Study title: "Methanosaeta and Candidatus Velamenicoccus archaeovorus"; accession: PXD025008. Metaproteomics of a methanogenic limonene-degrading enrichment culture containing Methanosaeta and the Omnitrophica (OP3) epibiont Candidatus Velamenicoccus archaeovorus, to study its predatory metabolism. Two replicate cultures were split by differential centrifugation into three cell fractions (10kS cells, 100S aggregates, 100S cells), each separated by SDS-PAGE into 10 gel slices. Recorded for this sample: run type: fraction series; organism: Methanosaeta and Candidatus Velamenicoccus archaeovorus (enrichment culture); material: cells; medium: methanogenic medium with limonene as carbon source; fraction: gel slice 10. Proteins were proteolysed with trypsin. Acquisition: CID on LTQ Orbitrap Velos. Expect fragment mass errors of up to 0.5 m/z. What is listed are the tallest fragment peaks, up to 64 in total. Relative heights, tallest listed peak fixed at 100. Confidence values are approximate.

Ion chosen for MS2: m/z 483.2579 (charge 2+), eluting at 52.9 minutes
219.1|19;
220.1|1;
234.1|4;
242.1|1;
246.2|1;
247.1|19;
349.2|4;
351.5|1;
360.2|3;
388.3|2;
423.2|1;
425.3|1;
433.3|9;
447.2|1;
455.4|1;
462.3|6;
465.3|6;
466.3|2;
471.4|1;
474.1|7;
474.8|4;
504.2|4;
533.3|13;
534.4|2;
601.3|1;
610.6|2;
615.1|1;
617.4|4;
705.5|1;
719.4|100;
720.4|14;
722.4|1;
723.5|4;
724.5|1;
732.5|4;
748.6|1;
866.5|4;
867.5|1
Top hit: VFWALDSK (high)
Molecular formula: C47H68N10O12
Monoisotopic mass: 964.5018 Da
Intensity explained: 83%
Bonds covered: 6 of 7
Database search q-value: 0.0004
Order not shown by the fragments: S7-K8
Annotation:
219.1,a2
234.1,y2
247.1,b2
349.2,y3
360.2,y6++
433.3,b3
462.3,y4
504.2,b4
533.3,y5
534.4,y5 isotope
617.4,b5
719.4,y6
720.4,y6 isotope
732.5,b6
866.5,y7
867.5,y7 isotope